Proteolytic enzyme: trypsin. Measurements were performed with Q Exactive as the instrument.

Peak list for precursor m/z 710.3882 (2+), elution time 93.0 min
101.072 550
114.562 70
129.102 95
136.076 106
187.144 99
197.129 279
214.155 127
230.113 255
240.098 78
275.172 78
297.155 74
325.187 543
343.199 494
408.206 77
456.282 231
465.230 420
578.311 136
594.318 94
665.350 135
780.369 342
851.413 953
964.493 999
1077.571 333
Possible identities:
- ITQILADSLGSSSK: 99%
Molecular formula: C60H106N16O23; Calculated mass: 1418.7617 Da; Precursor mass error: +0.1 ppm; Observed mass: 1418.762 Da; Residues whose order the peaks leave open: I1-Q3, S11-K14
Annotated peaks: 408.206 = y4+ | 465.230 = y5+ | 578.311 = y6+ | 665.350 = y7+ | 780.369 = y8+ | 851.413 = y9+ | 964.493 = y10+ | 1077.571 = y11+ | 343.199 = b3+ | 456.282 = b4+ | 129.102 = y1-H2O+ | 594.318 = y12-H2O++ | 197.129 = b2-H2O+ | 325.187 = b3-H2O+ | 187.144 = a2+ | 230.113 = int(TQ) | 101.072 = imm Q